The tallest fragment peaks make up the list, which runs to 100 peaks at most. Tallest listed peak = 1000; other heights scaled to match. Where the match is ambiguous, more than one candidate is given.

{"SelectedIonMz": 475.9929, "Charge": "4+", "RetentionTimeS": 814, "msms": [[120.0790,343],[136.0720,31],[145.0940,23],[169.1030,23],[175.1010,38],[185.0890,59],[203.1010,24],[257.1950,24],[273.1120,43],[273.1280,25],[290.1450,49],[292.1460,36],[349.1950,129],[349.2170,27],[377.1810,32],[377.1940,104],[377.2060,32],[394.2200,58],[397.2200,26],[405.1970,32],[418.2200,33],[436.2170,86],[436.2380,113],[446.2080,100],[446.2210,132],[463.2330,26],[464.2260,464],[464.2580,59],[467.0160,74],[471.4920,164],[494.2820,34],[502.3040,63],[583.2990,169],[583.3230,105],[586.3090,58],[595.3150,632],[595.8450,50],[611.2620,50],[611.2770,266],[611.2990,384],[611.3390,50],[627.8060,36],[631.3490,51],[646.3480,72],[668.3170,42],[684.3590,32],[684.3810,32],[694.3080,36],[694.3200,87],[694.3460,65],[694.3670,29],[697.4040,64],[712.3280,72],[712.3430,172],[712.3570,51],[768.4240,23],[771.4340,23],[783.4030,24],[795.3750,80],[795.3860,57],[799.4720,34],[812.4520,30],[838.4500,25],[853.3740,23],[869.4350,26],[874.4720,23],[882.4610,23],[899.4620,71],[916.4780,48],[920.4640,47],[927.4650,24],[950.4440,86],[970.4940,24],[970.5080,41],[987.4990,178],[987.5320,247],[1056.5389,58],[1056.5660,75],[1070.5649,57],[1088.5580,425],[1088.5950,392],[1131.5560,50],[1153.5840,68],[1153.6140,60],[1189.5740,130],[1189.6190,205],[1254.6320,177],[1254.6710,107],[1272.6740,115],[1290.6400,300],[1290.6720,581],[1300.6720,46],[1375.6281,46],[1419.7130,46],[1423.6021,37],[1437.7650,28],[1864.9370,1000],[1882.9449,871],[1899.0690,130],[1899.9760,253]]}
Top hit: RGYSFTTTAEREIVRD
Confidence: firm
Next best: none in contention
Mods: none | Chemical formula: C81H129N25O28 | Calculated mass: 1899.9439 Da | Mass error: -0.7 ppm | Bonds covered: 11 of 15
Peak annotations:
ion	m/z
imm(F)	120.0790
internal TT-18	185.0890
internal TT	203.1010
y2-17	273.1120
y2	290.1450
a3	349.1950
b3	377.1940
y6^2+	394.2200
y10^3+	397.2200
a4	436.2380
b4-18	446.2210
b4	464.2260
prec-18^4+	471.4920
y8^2+	494.2820
y4	502.3040
a5	583.2990
y10-18^2+	586.3090
y10^2+	595.3150
b5	611.2990
y5	631.3490
a6	684.3590
b6-18	694.3200
b6	712.3430
b7-18	795.3750
y7-17	899.4620
y7	916.4780
y8-17	970.4940
y8	987.5320
y9-18	1070.5649
y9	1088.5580
y10	1189.6190
y11-18	1272.6740
y11	1290.6720
y12-18	1419.7130
y12	1437.7650

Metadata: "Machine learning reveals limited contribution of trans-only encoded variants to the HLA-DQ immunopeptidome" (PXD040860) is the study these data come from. Source organism: Homo sapiens. The sample: run type: fraction series; strain: IHW09031; material: HLA-homozygous B lymphoblastoid cells; medium: RPMI with 15% fetal bovine serum and sodium pyruvate; extract: HLA-DQ-bound peptides (SPVL3 antibody affinity eluate); fraction: RP-HPLC fraction 20. Digestion: none; peptides measured without protease treatment. Run on TripleTOF 5600.